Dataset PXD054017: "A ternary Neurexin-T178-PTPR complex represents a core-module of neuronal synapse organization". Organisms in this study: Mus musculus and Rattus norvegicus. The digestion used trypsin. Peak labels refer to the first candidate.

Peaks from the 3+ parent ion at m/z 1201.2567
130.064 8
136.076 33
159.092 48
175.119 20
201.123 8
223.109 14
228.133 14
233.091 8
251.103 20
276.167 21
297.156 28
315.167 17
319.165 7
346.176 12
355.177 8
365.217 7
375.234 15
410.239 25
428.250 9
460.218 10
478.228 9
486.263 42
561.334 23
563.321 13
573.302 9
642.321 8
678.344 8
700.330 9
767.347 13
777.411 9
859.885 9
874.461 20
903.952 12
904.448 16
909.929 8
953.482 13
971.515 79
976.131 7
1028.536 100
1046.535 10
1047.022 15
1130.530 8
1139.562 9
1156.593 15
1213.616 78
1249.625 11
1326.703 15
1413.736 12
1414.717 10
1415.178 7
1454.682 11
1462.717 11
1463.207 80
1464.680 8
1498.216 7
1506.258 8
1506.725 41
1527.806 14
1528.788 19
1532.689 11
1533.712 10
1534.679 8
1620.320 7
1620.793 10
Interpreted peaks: nothing assigned
Sequence: unidentified
Precursor neutral mass: 3600.748 Da